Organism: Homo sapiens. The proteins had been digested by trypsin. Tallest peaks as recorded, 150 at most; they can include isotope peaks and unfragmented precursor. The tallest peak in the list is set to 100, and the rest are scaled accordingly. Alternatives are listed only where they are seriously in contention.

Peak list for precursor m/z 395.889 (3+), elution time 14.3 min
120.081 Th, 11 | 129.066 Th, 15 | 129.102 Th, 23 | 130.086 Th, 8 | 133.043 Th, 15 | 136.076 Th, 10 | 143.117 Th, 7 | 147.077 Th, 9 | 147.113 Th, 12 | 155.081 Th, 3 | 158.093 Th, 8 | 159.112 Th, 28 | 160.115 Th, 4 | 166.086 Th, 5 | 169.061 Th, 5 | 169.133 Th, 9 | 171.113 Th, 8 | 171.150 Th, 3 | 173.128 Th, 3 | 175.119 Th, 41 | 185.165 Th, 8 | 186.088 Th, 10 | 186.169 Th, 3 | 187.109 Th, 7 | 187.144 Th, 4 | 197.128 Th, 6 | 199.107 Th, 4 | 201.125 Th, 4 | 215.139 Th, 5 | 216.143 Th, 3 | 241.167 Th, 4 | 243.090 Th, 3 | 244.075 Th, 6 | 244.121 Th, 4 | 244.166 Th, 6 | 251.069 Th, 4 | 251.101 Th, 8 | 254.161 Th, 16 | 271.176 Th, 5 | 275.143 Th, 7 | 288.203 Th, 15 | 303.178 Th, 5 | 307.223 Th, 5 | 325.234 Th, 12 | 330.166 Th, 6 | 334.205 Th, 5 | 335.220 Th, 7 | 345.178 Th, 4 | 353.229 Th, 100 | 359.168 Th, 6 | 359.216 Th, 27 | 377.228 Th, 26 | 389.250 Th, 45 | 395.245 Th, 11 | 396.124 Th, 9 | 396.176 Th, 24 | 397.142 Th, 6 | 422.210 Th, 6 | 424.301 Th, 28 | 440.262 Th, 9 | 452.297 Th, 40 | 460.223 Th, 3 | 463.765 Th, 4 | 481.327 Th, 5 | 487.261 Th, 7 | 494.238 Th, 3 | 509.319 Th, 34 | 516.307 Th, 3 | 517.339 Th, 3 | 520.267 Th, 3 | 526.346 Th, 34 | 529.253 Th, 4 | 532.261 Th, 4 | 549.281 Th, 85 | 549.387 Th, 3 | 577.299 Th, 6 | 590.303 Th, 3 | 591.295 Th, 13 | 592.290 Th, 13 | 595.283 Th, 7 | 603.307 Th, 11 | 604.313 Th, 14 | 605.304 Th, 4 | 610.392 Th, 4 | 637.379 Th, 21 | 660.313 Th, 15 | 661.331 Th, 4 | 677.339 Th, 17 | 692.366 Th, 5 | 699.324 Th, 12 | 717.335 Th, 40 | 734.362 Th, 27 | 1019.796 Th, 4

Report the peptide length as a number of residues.
The peptide is 10 residues long.

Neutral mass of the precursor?
Taking the proton mass 1.00728 off the m/z and then multiplying by 3 gives 1184.645 Da.

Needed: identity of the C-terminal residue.
Arginine (R).

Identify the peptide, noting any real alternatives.
* RPVVGQC[+57.0215]TIR (secure, 99%)

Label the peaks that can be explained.
133.04 immonium C(cam), 158.09 y(1)-NH3, 169.13 int(PV-CO), 175.12 y(1), 186.09 int(GQ), 187.14 int(TI-CO), 197.13 int(PV), 215.14 int(TI), 254.16 b(2), 271.18 y(2)-NH3, 275.14 y(4)^2, 288.20 y(2), 325.23 a(3), 330.17 y(5)-H2O^2, 335.22 b(3)-H2O, 353.23 b(3), 359.17 y(6)-NH3^2, 389.25 y(3), 424.30 a(4), 452.30 b(4), 481.33 a(5), 509.32 b(5), 549.28 y(4), 637.38 b(6), 660.31 y(5)-NH3, 677.34 y(5), 717.34 y(6)-NH3, 734.36 y(6)

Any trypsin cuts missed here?
Count: 0.

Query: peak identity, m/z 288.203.
The m/z 288.203 peak is y(2), meaning the last 2 residues (IR), charge 1+.

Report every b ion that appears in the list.
b2, b3, b4, b5 and b6.